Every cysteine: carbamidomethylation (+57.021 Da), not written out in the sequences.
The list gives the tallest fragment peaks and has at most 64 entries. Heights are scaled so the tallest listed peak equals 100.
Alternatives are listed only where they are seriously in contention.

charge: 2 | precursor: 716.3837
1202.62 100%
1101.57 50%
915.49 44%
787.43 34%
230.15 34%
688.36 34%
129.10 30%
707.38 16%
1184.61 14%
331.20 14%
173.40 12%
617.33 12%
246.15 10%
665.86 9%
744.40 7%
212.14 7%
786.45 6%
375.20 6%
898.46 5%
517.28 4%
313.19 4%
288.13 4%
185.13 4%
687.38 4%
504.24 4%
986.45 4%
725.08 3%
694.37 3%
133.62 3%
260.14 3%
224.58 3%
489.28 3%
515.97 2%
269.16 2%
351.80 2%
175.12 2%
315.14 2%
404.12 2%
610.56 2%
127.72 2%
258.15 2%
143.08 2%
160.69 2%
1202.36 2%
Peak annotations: 175.12 [y1] | 246.15 [y2] | 375.20 [y3] | 504.24 [y4] | 617.33 [y5] | 688.36 [y6] | 787.43 [y7] | 915.49 [y8] | 1101.57 [y9] | 1202.62 [y10] | 665.86 [y11^2+] | 230.15 [b2] | 331.20 [b3] | 517.28 [b4] | 744.40 [b6] | 898.46 [y8-NH3] | 1184.61 [y10-H2O] | 212.14 [b2-H2O] | 313.19 [b3-H2O] | 489.28 [a4] | 707.38 [prec-H2O^2+] | 185.13 [int AL] | 260.14 [int TW-CO] | 288.13 [int TW] | 315.14 [int WQ]
Leading candidate: TKTWQVALQ(+0.98)EAR
Certainty: firm
Molecular formula: C63H102N18O20
Bond coverage: 11 of 11
Species: Ferrimicrobium acidiphilum
Observed mass: 1430.753 Da
Residues whose order the peaks leave open: none

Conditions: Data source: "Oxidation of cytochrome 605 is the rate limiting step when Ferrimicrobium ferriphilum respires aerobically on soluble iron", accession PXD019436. Derived from Ferrimicrobium acidiphilum DSM 19497. Cells lysed in 1% SDS with sonication, reduced with TCEP, alkylated with iodoacetamide, chloroform-methanol precipitated, trypsin digested, SepPak cleaned, basic reverse phase fractionated into 12 fractions; nano C18 LC on Orbitrap Fusion, DDA HCD. Experimental condition: run type: fraction series; strain: DSM 19497; material: cells; fraction: basic reverse phase fraction 08. The protease here was trypsin. The fragmentation method was HCD, and the measurements were made on Orbitrap Fusion.